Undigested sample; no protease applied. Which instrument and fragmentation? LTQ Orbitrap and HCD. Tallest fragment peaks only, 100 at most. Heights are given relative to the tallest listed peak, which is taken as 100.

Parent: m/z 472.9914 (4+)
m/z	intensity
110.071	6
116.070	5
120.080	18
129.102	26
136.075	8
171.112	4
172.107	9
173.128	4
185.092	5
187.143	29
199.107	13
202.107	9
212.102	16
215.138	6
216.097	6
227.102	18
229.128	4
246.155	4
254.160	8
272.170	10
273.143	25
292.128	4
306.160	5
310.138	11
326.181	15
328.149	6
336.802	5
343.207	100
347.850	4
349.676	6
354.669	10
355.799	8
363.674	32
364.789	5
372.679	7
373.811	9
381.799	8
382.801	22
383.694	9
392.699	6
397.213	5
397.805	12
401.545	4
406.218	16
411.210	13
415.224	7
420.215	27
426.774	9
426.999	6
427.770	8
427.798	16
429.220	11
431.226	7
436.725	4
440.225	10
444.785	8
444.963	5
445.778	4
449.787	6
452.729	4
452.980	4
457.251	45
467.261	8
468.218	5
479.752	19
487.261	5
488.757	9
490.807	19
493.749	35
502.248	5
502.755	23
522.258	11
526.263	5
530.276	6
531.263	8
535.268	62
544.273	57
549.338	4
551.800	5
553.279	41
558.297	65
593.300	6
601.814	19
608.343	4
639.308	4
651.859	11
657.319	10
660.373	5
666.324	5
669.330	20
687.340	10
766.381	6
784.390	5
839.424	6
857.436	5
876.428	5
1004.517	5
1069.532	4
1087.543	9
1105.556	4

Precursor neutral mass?
Evaluating 4 × (m/z − 1.00728) gives 1887.936 Da.

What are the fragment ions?
y2 +RA 246.155 | y3 +P 343.207 | y3^2 172.107 | y4 +N 457.251 | y4^2 229.128 | y5 +T 558.297 | y6 +E 687.340 | y7 +P 784.390 | y7^2 392.699 | b2 +EP 227.102 | b5 +HRH 657.319 | b6^2 +S 372.679 | b7 +I 857.436 | b7^2 429.220 | b8^2 +F 502.755 | b9 +T 1105.556 | b9^2 553.279 | b11^2 +PE 666.324 | y3-17 326.181 | y4-17 440.225 | y6-18 669.330 | y7-18 766.381 | y7-18^2 383.694 | b4-18 502.248 | b5-18 639.308 | b6-18^2 363.674 | b7-18 839.424 | b7-18^2 420.215 | b8-18^2 493.749 | b9-18 1087.543 | b9-18^2 544.273 | a2 199.107 | internal NP 212.102 | internal TN 216.097 | internal PR 254.160 | internal TPE-18 310.138 | internal TPE 328.149 | internal HRH 431.226 | H immonium 110.071 | F immonium 120.080

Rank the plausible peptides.
- EPHRHSIFTPETNPRA [99%]

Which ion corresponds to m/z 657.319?
m/z 657.319 corresponds to b5, i.e. the first 5 residues (EPHRH), charge 1+.

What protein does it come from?
Plasminogen (PLG, P00747), residues 509 to 524.

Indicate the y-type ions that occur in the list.
y2, y3, y4, y5, y6 and y7.